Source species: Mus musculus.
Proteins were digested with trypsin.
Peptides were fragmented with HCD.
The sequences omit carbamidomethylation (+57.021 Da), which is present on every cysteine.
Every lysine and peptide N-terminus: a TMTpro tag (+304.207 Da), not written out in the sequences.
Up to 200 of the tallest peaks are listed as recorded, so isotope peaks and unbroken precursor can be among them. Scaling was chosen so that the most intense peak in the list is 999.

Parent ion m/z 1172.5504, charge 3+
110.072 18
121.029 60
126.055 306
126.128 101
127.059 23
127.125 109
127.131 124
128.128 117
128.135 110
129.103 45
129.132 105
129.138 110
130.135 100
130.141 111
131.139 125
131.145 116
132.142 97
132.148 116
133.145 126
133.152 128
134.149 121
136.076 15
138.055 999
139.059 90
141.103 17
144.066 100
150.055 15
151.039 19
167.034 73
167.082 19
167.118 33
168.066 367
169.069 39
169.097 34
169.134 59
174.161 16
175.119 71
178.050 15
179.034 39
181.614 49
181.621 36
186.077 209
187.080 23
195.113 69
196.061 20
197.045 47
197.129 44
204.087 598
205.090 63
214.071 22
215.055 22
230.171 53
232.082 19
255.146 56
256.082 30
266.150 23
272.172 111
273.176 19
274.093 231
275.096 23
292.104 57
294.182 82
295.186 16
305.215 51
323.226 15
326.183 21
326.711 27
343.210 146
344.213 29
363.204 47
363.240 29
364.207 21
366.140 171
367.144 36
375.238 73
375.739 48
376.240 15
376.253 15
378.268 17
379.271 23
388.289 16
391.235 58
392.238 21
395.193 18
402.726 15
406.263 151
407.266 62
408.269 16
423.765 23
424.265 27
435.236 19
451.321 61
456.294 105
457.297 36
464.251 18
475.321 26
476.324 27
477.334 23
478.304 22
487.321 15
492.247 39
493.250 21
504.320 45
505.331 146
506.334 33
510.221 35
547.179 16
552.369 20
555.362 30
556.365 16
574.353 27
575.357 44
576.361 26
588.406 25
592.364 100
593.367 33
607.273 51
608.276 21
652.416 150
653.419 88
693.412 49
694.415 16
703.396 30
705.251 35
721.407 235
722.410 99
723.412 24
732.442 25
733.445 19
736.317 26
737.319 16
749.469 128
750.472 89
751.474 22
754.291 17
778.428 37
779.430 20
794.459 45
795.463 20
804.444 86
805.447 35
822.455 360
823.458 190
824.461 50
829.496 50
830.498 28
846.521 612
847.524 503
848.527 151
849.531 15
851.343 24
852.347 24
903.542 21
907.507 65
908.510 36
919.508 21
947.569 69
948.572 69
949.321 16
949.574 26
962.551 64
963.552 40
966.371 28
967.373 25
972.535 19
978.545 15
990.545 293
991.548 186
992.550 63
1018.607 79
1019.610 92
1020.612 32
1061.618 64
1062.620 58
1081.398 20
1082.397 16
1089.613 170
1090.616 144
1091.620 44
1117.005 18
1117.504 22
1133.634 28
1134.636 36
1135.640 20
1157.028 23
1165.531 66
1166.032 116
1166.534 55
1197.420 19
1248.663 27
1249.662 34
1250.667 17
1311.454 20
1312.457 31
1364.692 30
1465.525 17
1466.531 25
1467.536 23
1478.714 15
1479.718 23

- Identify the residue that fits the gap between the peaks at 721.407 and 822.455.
  With a residue mass of 101.048, threonine (T) matches the gap of 101.048.

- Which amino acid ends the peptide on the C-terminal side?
  R = arginine.

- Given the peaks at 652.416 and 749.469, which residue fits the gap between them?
  Gap 97.053: proline (P), residue mass 97.053.

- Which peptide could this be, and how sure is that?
  TVSETPAVPPVS[Phospho]EDEDDDDDATPPPVIAPR (confidence 0.99)

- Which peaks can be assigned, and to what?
  reporter: 126.128
reporter: 127.125
reporter: 127.131
reporter: 128.128
reporter: 128.135
reporter: 129.132
reporter: 129.138
reporter: 130.135
reporter: 130.141
reporter: 131.139
reporter: 131.145
reporter: 132.142
reporter: 132.148
reporter: 133.145
reporter: 133.152
reporter: 134.149
int PA-CO: 141.103
int PP-CO: 167.118
int PA: 169.097
int VP-CO: 169.134
y(1): 175.119
int PP: 195.113
int VP: 197.129
y(2)-NH3: 255.146
y(2): 272.172
y(2) iso1: 273.176
int VPP: 294.182
int VPP iso1: 295.186
intact tag: 305.215
y(3)-NH3: 326.183
y(6) 2+: 326.711
y(3): 343.210
y(3) iso1: 344.213
y(7) 2+: 375.238
y(7) 2+ iso1: 375.739
y(7) 2+ iso2: 376.240
a(1): 378.268
int PPPV: 391.235
int PPPV iso1: 392.238
b(1): 406.263
int PPVI: 407.266
int PPVI iso1: 408.269
y(8) 2+: 423.765
y(4): 456.294
y(4) iso1: 457.297
a(2): 477.334
int PPVIA: 478.304
b(2)-H2O: 487.321
int PPPVI: 504.320
b(2): 505.331
b(2) iso1: 506.334
y(5): 555.362
y(5) iso1: 556.365
b(3)-H2O: 574.353
int PPPVIA: 575.357
int PPPVIA iso1: 576.361
b(3): 592.364
b(3) iso1: 593.367
y(6): 652.416
y(6) iso1: 653.419
a(4): 693.412
a(4) iso1: 694.415
b(4)-H2O: 703.396
int PPVS[Phospho]ED: 705.251
b(4): 721.407
b(4) iso1: 722.410
b(4) iso2: 723.412
y(7)-NH3: 732.442
y(7)-NH3 iso1: 733.445
y(7): 749.469
y(7) iso1: 750.472
y(7) iso2: 751.474
a(5): 794.459
a(5) iso1: 795.463
b(5)-H2O: 804.444
b(5)-H2O iso1: 805.447
b(5): 822.455
b(5) iso1: 823.458
b(5) iso2: 824.461
y(8)-NH3: 829.496
y(8)-NH3 iso1: 830.498
y(8): 846.521
y(8) iso1: 847.524
y(8) iso2: 848.527
y(8) iso3: 849.531
b(6): 919.508
y(9): 947.569
y(9) iso1: 948.572
y(9) iso2: 949.574
a(7): 962.551
a(7) iso1: 963.552
b(7)-H2O: 972.535
b(7): 990.545
b(7) iso1: 991.548
b(7) iso2: 992.550
y(10): 1018.607
y(10) iso1: 1019.610
y(10) iso2: 1020.612
a(8): 1061.618
a(8) iso1: 1062.620
b(8): 1089.613
b(8) iso1: 1090.616
b(8) iso2: 1091.620
y(11): 1133.634
y(11) iso1: 1134.636
y(11) iso2: 1135.640
y(12): 1248.663
y(12) iso1: 1249.662
y(12) iso2: 1250.667
y(14): 1478.714
y(14) iso1: 1479.718

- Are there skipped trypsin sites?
  None were missed.